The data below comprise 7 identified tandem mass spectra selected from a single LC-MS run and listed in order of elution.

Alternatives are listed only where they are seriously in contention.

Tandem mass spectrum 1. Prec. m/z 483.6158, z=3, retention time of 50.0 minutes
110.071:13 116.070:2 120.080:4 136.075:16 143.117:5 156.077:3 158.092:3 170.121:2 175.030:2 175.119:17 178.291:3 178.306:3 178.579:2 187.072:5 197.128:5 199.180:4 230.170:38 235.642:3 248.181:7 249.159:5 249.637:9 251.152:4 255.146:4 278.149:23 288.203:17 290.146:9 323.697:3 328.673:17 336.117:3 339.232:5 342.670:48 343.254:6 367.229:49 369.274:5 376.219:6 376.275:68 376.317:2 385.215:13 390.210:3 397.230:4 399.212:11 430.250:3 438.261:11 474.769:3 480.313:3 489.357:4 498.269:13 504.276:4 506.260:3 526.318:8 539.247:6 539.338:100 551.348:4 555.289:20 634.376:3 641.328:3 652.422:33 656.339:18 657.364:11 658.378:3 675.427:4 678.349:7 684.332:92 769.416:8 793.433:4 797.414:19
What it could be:
  (tmt)-HMGEILYK(tmt): 99%
Calculated monoisotopic mass: 1447.8263 Da; Source protein: V-type proton ATPase catalytic subunit A (Atp6v1a, P50516); Organism: Mus musculus; Precursor neutral mass: 1447.826 Da; Stretches of unproven order: none
Annotation:
110.071 immonium H
136.075 immonium Y
187.072 int GE
230.170 whole tag
249.637 b2(2+)
278.149 b3(2+)
339.232 a1
342.670 b4(2+)
367.229 b1
376.275 y1
390.210 b5-H2O(2+)
399.212 b5(2+)
498.269 b2
539.338 y2
555.289 b3
652.422 y3
656.339 a4
684.332 b4
769.416 a5
797.414 b5

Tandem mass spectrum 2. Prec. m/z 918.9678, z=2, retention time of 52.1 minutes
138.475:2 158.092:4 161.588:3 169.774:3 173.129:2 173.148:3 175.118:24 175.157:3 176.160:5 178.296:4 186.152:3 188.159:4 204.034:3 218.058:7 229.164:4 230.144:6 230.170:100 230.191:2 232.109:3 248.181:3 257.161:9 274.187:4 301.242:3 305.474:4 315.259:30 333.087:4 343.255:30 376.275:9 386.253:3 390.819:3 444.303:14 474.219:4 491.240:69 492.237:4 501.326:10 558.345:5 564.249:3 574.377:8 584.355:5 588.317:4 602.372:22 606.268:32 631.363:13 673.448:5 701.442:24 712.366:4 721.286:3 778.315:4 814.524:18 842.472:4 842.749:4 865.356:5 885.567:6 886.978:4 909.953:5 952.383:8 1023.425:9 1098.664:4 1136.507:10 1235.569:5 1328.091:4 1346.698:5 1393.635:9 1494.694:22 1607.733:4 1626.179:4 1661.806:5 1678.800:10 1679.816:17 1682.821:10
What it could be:
  (tmt)-ITGTVLASSGDDGC(cam)VR: 99%
Calculated monoisotopic mass: 1835.9250 Da; Precursor neutral mass: 1835.921 Da; Stretches of unproven order: G13-C14
Annotation:
158.092 y1-NH3
175.118 y1
218.058 int GC(cam)
230.170 whole tag
257.161 y2-NH3
274.187 y2
315.259 a1
333.087 int DGC(cam)
343.255 b1
444.303 b2
474.219 y4-NH3
491.240 y4
501.326 b3
574.377 a4
584.355 b4-H2O
602.372 b4
606.268 y5
673.448 a5
701.442 b5
721.286 y6
778.315 y7
814.524 b6
865.356 y8
885.567 b7
909.953 precursor-H2O(2+)
952.383 y9
1023.425 y10
1136.507 y11
1235.569 y12
1346.698 b12
1393.635 y14
1494.694 y15

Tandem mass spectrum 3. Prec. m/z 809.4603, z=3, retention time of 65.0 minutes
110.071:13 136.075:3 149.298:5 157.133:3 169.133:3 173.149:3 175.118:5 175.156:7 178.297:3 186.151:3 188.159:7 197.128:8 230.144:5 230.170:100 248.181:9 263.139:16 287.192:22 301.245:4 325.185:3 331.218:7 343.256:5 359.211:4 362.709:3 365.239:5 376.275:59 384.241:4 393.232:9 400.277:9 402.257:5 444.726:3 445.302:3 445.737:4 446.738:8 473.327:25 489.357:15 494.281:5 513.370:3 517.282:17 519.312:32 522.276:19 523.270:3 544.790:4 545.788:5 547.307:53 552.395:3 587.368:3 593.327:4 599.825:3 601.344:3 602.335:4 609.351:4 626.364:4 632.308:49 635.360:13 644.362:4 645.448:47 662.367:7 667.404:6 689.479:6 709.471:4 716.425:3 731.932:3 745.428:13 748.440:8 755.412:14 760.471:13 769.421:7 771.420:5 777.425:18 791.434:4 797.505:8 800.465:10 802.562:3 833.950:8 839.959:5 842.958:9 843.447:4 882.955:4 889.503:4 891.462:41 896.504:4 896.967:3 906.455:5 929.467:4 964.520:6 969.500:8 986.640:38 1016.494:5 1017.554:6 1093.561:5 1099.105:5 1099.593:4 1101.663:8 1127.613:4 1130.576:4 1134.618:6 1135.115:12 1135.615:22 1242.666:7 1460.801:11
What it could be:
  (tmt)-YELLSEESK(tmt)EN(deam)GVIK(tmt): 99%
Calculated monoisotopic mass: 2425.3561 Da; Source protein: Bromodomain adjacent to zinc finger domain protein 1A (Baz1a, O88379); Organism: Mus musculus; Precursor neutral mass: 2425.359 Da; Stretches of unproven order: S5-E6, S8-K9, G12-V13
Annotation:
136.075 immonium Y
230.170 whole tag
365.239 a1
376.275 y1
393.232 b1
489.357 y2
494.281 a2
522.276 b2
602.335 int K(tmt)EN(deam)
635.360 b3
645.448 y4
667.404 y8(2+)
731.932 y9(2+)
748.440 b4
760.471 y5
769.421 b9(2+)
833.950 b10(2+)
839.959 y11(2+)
882.955 b11-NH3(2+)
889.503 y6
891.462 b11(2+)
896.504 y12(2+)
964.520 b6
969.500 b13(2+)
1017.554 y14(2+)
1093.561 b7

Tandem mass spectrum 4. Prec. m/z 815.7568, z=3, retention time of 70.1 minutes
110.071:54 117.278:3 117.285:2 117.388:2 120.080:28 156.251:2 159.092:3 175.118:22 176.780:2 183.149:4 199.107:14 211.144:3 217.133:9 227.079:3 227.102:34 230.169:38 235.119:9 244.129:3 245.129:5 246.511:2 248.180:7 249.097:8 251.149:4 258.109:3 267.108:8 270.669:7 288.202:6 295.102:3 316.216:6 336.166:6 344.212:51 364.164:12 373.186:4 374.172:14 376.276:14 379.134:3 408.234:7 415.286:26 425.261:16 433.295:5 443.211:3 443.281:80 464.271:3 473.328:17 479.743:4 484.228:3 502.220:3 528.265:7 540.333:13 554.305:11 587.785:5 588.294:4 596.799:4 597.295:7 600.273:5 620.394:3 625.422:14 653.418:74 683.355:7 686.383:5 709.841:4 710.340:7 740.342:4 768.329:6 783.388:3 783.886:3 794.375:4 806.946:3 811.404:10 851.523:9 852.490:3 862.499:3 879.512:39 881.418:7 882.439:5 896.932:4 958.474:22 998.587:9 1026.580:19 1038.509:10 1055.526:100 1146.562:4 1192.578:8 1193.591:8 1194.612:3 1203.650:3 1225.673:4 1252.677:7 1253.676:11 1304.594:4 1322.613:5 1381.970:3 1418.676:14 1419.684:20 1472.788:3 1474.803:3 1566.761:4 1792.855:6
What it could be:
  (tmt)-NVPLPEFPEHPFQEEHLR via the M+1 peak: 99%
Calculated monoisotopic mass: 2443.2487 Da; Source protein: Insulin-degrading enzyme (Ide, Q9JHR7); Organism: Mus musculus; Precursor neutral mass: 2444.249 Da (M+1 peak); Stretches of unproven order: P5-E6, P8-E9, Q13-E14
Annotation:
110.071 immonium H
120.080 immonium F
175.118 y1
183.149 int PL-CO
199.107 int PE-CO
211.144 int PL
217.133 int FP-CO
227.102 int PE
230.169 whole tag
235.119 int HP
245.129 int FP
249.097 int EH-H2O
251.149 int HL
258.109 int QE
267.108 int EH
288.202 y2
316.216 a1
344.212 b1
364.164 int PEH
373.186 int PFQ
374.172 int PEF
408.234 y3-NH3
415.286 a2
425.261 y3
443.281 b2
479.743 y7(2+)
528.265 y8(2+)
540.333 b3
554.305 y4
587.785 y9-H2O(2+)
596.799 y9(2+)
625.422 a4
653.418 b4
709.841 y11(2+)
710.340 y11(2+) M+1
768.329 int PFQEEH
794.375 y6-NH3
811.404 y6
851.523 a6
879.512 b6
958.474 y7
998.587 a7
1026.580 b7
1038.509 y8-NH3
1055.526 y8
1192.578 y9
1193.591 y9 M+1
1252.677 b9
1253.676 b9 M+1
1304.594 y10-NH3
1418.676 y11
1419.684 y11 M+1

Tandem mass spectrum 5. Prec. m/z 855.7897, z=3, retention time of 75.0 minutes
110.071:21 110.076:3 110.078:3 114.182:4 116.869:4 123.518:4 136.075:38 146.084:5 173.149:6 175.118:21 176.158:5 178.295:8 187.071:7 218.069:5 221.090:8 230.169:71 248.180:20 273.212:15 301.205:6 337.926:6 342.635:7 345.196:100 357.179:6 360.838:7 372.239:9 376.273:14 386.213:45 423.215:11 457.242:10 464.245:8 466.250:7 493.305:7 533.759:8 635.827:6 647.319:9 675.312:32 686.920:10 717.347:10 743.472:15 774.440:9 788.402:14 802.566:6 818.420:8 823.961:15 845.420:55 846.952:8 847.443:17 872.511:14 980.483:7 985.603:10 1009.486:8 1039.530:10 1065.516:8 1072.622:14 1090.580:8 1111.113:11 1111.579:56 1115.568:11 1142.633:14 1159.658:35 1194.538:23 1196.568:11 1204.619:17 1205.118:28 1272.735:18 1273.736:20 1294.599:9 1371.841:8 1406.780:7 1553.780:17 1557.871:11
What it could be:
  (tmt)-N(deam)GSGELGYGEVISSLEK(tmt)PGGR: 99%
Calculated monoisotopic mass: 2564.3488 Da; Source protein: Sal-like protein 2 (Sall2, Q9QX96); Organism: Mus musculus; Precursor neutral mass: 2564.347 Da; Stretches of unproven order: G2-E5, P18-G20
Annotation:
136.075 immonium Y
175.118 y1
187.071 int GE
221.090 int GY
230.169 whole tag
345.196 b1
372.239 y5(2+)
386.213 y4
493.305 y7(2+)
647.319 a5
675.312 b5
743.472 y5
788.402 b6
845.420 b7
872.511 y6
985.603 y7
1065.516 b9
1072.622 y8
1090.580 b17(2+)
1142.633 y9-NH3
1159.658 y9
1194.538 b10
1272.735 y10
1273.736 y10 M+1
1557.871 y13

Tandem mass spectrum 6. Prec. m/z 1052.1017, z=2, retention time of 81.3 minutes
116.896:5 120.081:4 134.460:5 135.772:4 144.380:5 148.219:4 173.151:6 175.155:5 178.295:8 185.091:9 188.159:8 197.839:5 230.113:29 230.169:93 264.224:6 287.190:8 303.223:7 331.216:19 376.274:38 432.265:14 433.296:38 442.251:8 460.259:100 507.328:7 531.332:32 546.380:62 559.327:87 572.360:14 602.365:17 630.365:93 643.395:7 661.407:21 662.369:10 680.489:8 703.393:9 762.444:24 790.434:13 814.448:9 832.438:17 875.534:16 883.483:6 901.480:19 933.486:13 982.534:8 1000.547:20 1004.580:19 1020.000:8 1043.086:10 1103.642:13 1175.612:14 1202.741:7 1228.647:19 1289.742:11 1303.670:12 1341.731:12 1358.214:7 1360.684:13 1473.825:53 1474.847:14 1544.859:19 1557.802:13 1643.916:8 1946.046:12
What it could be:
  (tmt)-TEVAPSSVVELTDLGK(tmt): 99%
Calculated monoisotopic mass: 2102.1876 Da; Source protein: Exportin-5 (Xpo5, Q924C1); Organism: Mus musculus; Precursor neutral mass: 2102.189 Da; Stretches of unproven order: P5-S6
Annotation:
185.091 int PS
230.169 whole tag
303.223 a1
331.216 b1
376.274 y1
432.265 a2
433.296 y2
442.251 b2-H2O
460.259 b2
531.332 a3
546.380 y3
559.327 b3
602.365 a4
630.365 b4
643.395 y4-H2O
661.407 y4
762.444 y5
814.448 b6
875.534 y6
901.480 b7
982.534 b8-H2O
1000.547 b8
1004.580 y7
1043.086 precursor-H2O(2+)
1103.642 y8
1228.647 b10
1289.742 y10
1341.731 b11
1473.825 y12
1544.859 y13
1557.802 b13
1643.916 y14

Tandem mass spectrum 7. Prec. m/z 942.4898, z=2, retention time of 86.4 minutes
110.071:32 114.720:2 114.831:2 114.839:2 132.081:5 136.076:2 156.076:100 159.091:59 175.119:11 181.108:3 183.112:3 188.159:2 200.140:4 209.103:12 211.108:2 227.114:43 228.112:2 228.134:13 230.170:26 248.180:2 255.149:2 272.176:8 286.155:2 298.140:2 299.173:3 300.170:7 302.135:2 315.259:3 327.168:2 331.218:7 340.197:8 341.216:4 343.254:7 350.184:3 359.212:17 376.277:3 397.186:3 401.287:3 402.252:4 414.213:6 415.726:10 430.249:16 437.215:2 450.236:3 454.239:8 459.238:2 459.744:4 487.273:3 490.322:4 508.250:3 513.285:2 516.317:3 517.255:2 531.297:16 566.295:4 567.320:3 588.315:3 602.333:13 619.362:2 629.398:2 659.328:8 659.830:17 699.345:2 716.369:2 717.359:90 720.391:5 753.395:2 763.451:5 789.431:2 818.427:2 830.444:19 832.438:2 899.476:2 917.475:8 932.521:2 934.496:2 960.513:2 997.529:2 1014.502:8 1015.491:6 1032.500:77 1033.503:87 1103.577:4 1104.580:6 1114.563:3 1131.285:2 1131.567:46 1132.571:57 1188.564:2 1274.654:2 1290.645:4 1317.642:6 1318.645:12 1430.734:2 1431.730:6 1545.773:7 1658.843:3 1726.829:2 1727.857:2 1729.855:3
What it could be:
  (tmt)-EATADISDVWLNLAH: 99%
Calculated monoisotopic mass: 1882.9628 Da; Precursor neutral mass: 1882.965 Da; Stretches of unproven order: none
Annotation:
110.071 immonium H
156.076 y1
159.091 immonium W
200.140 int LN-CO
209.103 y2-H2O
227.114 y2
228.134 int LN
230.170 whole tag
272.176 int WL-CO
286.155 int VW
299.173 int NLA
300.170 int WL
302.135 int SDV
331.218 a1
340.197 y3
341.216 int LNL
359.212 b1
402.252 a2
414.213 int WLN
430.249 b2
437.215 y4-NH3
454.239 y4
513.285 b3-H2O
531.297 b3
567.320 y5
602.333 b4
699.345 b5-H2O
717.359 b5
753.395 y6
830.444 b6
917.475 b7
1032.500 b8
1033.503 b8 M+1
1103.577 a9
1131.567 b9
1132.571 b9 M+1
1317.642 b10
1430.734 b11

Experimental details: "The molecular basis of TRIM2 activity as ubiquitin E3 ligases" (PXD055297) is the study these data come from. Organisms in this study: Homo sapiens and Mus musculus. Experimental condition: method: TMT isobaric labelling, high pH reversed-phase fractionation, nanoLC-MS/MS DDA; fraction: fraction 11. The digesting enzyme was trypsin. Acquired with HCD fragmentation.